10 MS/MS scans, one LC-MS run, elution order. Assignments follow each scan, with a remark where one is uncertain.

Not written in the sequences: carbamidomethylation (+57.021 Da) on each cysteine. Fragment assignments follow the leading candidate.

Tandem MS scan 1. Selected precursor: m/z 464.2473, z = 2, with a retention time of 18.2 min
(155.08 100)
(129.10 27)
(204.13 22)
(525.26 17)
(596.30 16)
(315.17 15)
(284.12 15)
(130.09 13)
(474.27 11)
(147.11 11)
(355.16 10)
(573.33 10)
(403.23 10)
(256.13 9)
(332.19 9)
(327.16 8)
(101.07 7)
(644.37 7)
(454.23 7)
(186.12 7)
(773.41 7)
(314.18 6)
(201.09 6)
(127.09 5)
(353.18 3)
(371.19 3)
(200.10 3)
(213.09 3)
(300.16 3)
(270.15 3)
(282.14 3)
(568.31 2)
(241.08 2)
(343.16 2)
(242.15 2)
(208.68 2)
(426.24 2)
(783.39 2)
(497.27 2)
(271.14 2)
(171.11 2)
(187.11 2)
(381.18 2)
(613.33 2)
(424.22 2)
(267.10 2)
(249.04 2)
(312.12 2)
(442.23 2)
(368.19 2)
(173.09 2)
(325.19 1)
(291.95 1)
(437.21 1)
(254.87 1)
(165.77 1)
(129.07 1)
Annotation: 147.11: y1, 204.13: y2, 332.19: y3, 403.23: y4, 474.27: y5, 644.37: y7, 284.12: b3, 454.23: b5, 525.26: b6, 596.30: b7, 129.10: y1-H2O, 130.09: y1-NH3, 186.12: y2-H2O, 187.11: y2-NH3, 314.18: y3-H2O, 315.17: y3-NH3, 256.13: a3, 426.24: a5, 497.27: a6, 568.31: a7, 171.11: internal VA, 200.10: internal AQ, 242.15: internal VAA, 271.14: internal AAQ, 101.07: imm. Q
Call: [+27.9949]-ASPVAAAQGK
Probability correct: 40%
Other candidates: [+27.9949]-ASPVAAQAGK (confidence 30%)
These differ by one swap of neighbours.

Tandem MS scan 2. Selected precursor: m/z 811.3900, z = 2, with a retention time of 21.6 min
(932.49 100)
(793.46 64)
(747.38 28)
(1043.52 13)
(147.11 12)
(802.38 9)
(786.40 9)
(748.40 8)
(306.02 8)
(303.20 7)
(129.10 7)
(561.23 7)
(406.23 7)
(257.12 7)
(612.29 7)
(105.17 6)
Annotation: 147.11: y1, 303.20: y3, 748.40: y7, 932.49: y9, 561.23: b7, 129.10: y1-H2O, 1043.52: y10-NH3, 802.38: precursor-NH3²⁺, 257.12: internal QQ
Call: SGSSGGQQPSGMKEGVK as its M+1 isotope
Probability correct: 90%
Modifications: none
Share of listed intensity explained: 57%
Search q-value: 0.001
Species: Homo sapiens
Stretches of unproven order: S1-Q7, P9-S10, G11-E14, G15-V16

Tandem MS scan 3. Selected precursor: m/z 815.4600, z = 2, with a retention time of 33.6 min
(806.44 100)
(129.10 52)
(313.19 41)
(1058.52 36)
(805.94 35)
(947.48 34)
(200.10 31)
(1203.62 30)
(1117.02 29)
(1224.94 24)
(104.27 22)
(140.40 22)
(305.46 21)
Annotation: 947.48: y9, 1203.62: y11, 200.10: b2, 313.19: b3, 129.10: y1-H2O, 1058.52: y10-NH3, 805.94: precursor-H2O²⁺, 806.44: precursor-NH3²⁺
Call: QALLKQGQDNLSSVK as its M+1 isotope
Probability correct: 90%
Modifications: none
Share of listed intensity explained: 75%
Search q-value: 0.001
Species: Homo sapiens
Stretches of unproven order: Q1-A2, K5-Q6, G7-K15

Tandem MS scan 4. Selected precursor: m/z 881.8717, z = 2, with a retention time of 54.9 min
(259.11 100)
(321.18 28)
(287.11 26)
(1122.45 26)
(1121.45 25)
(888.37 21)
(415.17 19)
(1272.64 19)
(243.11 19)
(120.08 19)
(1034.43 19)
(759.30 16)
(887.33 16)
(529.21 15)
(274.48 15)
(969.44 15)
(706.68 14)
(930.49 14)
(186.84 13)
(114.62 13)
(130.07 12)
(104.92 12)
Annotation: 321.18: y3, 759.30: y6, 1034.43: y8, 1121.45: y9, 287.11: b2, 415.17: b3, 529.21: b4, 259.11: a2, 243.11: internal QN, 120.08: imm. F, 1122.45: y9 M+1
Call: [+26.0157]-EMQNLSFQDCYSSK
Probability correct: 90%
Modifications: an acetaldehyde adduct on the N-terminus
Precursor mass error: -2.8 ppm
Share of listed intensity explained: 66%
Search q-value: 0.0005
Species: Homo sapiens
Stretches of unproven order: E1-M2, F7-Q8, D9-Y11, S12-K14

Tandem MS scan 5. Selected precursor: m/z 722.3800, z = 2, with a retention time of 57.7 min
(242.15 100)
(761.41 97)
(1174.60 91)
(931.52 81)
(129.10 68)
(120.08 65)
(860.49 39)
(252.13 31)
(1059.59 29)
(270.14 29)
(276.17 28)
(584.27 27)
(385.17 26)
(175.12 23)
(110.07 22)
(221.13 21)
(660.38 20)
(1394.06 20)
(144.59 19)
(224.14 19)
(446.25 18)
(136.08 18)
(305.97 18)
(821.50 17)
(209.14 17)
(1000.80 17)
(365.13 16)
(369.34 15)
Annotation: 175.12: y1, 276.17: y2, 660.38: y6, 761.41: y7, 860.49: y8, 931.52: y9, 1059.59: y10, 1174.60: y11, 270.14: b2, 385.17: b3, 584.27: b5, 252.13: b2-H2O, 242.15: a2
Call: [+42.0106]-NIDQAVTAALETR
Probability correct: 75%

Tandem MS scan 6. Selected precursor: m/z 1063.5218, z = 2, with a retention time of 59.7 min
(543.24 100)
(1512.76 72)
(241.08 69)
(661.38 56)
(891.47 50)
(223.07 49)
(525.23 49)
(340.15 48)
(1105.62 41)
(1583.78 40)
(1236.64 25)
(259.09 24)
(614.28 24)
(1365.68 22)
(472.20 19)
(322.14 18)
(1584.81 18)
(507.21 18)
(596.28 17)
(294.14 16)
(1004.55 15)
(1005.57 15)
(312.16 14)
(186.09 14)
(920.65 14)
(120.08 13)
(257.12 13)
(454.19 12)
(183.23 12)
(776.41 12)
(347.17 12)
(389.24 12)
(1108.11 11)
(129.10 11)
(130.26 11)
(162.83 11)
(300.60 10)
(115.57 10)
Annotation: 389.24: y3, 661.38: y6, 891.47: y8, 1004.55: y9, 1105.62: y10, 1236.64: y11, 1365.68: y12, 1512.76: y13, 1583.78: y14, 259.09: b2, 472.20: b4, 543.24: b5, 614.28: b6, 129.10: y1-H2O, 241.08: b2-H2O, 340.15: b3-H2O, 454.19: b4-H2O, 525.23: b5-H2O, 596.28: b6-H2O, 186.09: internal NA, 257.12: internal NAA, 120.08: imm. F
Call: [+42.0106]-ESVNAAFEMTLTEGSKLEK
Probability correct: 90%
Modifications: acetylation on the N-terminus
Precursor mass error: +1.9 ppm
Share of listed intensity explained: 75%
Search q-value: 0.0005
Species: Homo sapiens
Stretches of unproven order: E1-S2, V3-N4, T12-E13, G14-K16, L17-K19

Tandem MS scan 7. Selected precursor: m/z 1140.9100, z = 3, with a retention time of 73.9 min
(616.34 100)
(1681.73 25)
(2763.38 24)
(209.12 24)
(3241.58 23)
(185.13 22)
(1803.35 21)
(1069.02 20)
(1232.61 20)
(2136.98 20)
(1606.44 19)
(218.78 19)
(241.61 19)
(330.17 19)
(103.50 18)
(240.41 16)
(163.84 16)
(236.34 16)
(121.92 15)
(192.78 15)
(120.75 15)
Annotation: 616.34: y5, 1069.02: y19²⁺, 1232.61: y22²⁺, 185.13: b2
Call: LAINQGMEVDLVTGLAIEEACYAQTIPTKDR as its M+1 isotope
Probability correct: 40%
Other candidates: LAIN[+0.9840]QGMEVDLVTGLAIEEACYAQTIPTKDR (confidence 15%)
The 1 Da shift has two readings: isotope or deamidation.

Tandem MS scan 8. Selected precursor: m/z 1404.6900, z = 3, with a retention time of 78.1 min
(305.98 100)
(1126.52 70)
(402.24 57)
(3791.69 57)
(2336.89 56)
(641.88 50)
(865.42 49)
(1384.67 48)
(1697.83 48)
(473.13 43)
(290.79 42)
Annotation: 402.24: y3, 865.42: y7, 1126.52: y9, 1697.83: y14
Call: TLMMFVTVSGSPTEKETEEITSLWQGSLFNANYDVQR as its M+3 isotope
Probability correct: 60%

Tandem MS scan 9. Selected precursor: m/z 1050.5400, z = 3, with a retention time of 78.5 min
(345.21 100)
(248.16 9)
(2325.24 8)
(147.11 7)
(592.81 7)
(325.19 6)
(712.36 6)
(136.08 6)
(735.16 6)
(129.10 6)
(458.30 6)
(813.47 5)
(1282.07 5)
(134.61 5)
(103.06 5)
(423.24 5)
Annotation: 147.11: y1, 248.16: y2, 345.21: y3, 458.30: y4, 129.10: y1-H2O, 136.08: imm. Y
Call: LAINQGMEVDLVTGLAIEEACYAQTIPTK as its M+1 isotope
Probability correct: 55%

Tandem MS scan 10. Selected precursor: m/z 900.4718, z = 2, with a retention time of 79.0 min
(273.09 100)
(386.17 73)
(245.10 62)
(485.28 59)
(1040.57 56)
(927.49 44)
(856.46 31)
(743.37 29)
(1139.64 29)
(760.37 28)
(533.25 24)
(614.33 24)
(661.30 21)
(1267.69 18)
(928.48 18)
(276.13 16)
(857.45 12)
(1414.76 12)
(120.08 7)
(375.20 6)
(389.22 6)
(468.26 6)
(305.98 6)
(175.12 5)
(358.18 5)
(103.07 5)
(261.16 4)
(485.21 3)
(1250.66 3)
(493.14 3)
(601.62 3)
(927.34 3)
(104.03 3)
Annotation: 175.12: y1, 485.28: y4, 614.33: y5, 743.37: y6, 856.46: y7, 927.49: y8, 1040.57: y9, 1139.64: y10, 1267.69: y11, 1414.76: y12, 273.09: b2, 386.17: b3, 533.25: b4, 661.30: b5, 760.37: b6, 468.26: y4-NH3, 1250.66: y11-NH3, 245.10: a2, 358.18: a3, 261.16: internal LF, 276.13: internal FQ, 375.20: internal FQV, 389.22: internal LFQ, 120.08: imm. F
Call: [+26.0157]-DMLFQVLALEEPNVR
Probability correct: 90%
Modifications: an acetaldehyde adduct on the N-terminus
Precursor mass error: +0.2 ppm
Share of listed intensity explained: 92%
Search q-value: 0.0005
Species: Homo sapiens
Stretches of unproven order: D1-M2, P12-V14

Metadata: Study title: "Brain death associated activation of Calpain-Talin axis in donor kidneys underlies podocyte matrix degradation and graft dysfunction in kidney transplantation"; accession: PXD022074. The biological material was derived from Homo sapiens. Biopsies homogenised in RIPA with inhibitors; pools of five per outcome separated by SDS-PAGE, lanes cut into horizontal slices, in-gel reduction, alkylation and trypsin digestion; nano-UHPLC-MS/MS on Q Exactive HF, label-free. Recorded for this sample: run type: fraction series; material: kidney cortex biopsy, pooled; fraction: gel slice 18. Digested with trypsin. The instrument in this experiment was Q Exactive HF.